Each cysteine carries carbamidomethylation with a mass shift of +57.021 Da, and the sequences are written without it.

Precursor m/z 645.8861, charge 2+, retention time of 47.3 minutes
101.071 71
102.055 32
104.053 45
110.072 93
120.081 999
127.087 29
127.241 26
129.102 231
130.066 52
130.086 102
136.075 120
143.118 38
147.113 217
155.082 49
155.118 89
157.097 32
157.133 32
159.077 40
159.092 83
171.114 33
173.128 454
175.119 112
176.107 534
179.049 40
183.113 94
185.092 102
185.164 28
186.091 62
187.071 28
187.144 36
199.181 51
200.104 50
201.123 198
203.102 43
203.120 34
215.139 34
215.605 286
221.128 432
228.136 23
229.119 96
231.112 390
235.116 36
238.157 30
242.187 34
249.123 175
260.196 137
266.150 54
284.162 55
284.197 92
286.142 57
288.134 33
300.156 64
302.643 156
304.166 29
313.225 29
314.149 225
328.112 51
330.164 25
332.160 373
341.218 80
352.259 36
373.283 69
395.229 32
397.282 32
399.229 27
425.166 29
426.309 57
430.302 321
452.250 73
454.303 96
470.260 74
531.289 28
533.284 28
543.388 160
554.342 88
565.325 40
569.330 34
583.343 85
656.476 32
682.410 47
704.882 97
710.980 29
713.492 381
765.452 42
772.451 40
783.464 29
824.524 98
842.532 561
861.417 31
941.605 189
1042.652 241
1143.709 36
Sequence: FTTVEGLLGLIK
Estimated confidence: confident, 99%
Mods: none; Formula: C61H103N13O17; Matched intensity: 64%; Cleavages seen: 11 of 11; Taxon: Echinococcus multilocularis
Peak assignments: 147.113 [y1], 260.196 [y2], 373.283 [y3], 430.302 [y4], 543.388 [y5], 656.476 [y6], 713.492 [y7], 842.532 [y8], 941.605 [y9], 1042.652 [y10], 1143.709 [y11], 249.123 [b2], 129.102 [y1-H2O], 130.086 [y1-NH3], 242.187 [y2-H2O], 824.524 [y8-H2O], 231.112 [b2-H2O], 332.160 [b3-H2O], 221.128 [a2], 143.118 [int. GL-CO], 159.077 [int. EG-CO], 171.114 [int. GL], 173.128 [int. TV-CO], 183.113 [int. TV-H2O], 185.092 [int. TT-H2O], 187.071 [int. EG], 201.123 [int. TV], 203.102 [int. TT], 229.119 [int. VE], 284.197 [int. GLL], 286.142 [int. VEG], 300.156 [int. EGL], 330.164 [int. TVE], 341.218 [int. GLLG], 397.282 [int. LLGL], 102.055 [imm E], 120.081 [imm F]

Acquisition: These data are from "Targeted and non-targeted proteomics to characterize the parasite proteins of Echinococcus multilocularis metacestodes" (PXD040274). This one is from Echinococcus multilocularis. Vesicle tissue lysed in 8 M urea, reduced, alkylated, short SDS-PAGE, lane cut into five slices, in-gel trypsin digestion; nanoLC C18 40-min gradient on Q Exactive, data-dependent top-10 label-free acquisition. Protease used: trypsin. MS/MS fragmentation: HCD.